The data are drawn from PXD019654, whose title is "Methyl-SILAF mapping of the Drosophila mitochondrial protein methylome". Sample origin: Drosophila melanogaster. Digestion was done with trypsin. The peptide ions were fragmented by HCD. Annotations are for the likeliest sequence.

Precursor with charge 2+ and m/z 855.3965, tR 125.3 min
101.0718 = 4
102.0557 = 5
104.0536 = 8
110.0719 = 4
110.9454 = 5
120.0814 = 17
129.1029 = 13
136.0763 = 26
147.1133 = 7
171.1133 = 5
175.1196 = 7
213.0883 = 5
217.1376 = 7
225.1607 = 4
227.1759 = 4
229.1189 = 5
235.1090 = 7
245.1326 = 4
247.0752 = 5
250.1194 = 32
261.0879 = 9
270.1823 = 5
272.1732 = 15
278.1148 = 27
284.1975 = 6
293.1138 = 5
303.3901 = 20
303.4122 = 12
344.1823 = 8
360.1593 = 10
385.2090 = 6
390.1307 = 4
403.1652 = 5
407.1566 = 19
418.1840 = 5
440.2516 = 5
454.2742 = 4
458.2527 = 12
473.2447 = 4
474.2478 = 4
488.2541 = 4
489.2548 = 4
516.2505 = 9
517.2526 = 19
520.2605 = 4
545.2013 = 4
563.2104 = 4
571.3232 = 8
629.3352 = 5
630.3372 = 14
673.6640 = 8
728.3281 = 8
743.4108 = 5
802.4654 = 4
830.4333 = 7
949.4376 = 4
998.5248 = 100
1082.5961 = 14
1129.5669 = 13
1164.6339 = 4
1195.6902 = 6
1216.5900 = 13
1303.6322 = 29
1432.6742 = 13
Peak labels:
| m/z | ion |
|---|---|
| 175.1196 | y1 |
| 272.1732 | y2 |
| 458.2527 | y3 |
| 830.4333 | y6 |
| 998.5248 | y8 |
| 1129.5669 | y9 |
| 1216.5900 | y10 |
| 1303.6322 | y11 |
| 1432.6742 | y12 |
| 278.1148 | b2 |
| 407.1566 | b3 |
| 261.0879 | b2-17 |
| 390.1307 | b3-17 |
| 563.2104 | b5-18 |
| 250.1194 | a2 |
| 293.1138 | int. YE |
| 403.1652 | int. SSMP |
| 102.0557 | imm(E) |
| 104.0536 | imm(M) |
| 136.0763 | imm(Y) |
First choice: NYESSMPASWVWPR, probability 0.99
Modified residues: none | Chemical formula: C78H108N20O22S | Calculated mass: 1708.7668 Da | Explained intensity: 53% | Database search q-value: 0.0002 | From protein: Malic enzyme (Men-b, E1JIZ4) | Location: 587-600 | Taxon: Drosophila melanogaster | Order taken from the database: N1-Y2, P7-A8, S9-V11